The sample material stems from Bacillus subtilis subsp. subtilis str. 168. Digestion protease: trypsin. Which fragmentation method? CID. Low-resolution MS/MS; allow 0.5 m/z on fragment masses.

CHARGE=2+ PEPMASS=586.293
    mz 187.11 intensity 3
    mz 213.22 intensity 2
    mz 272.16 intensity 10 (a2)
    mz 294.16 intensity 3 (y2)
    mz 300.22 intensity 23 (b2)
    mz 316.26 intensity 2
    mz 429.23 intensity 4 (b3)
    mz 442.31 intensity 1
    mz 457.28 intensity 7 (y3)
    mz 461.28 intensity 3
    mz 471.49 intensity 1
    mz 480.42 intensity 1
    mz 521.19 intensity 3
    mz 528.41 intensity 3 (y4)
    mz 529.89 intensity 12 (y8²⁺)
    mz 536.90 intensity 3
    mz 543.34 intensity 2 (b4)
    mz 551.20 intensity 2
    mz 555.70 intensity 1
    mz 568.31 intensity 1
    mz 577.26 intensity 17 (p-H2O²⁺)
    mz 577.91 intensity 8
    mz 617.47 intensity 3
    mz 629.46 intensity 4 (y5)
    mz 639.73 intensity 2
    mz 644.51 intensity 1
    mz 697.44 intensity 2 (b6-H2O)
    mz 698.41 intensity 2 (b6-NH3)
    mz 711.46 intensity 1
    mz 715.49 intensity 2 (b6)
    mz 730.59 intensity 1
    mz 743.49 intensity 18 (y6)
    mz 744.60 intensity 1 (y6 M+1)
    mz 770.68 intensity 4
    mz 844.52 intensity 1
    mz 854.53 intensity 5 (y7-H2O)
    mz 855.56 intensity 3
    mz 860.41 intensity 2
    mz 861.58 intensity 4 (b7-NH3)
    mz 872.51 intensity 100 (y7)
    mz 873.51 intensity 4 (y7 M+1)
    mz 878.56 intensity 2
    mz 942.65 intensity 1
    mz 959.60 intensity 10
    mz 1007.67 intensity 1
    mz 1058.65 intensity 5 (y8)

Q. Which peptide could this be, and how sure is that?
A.
1. LWENTAYFK (0.99)

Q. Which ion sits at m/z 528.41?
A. The peak at m/z 528.41 is y4: the last 4 residues (AYFK), charge 1+.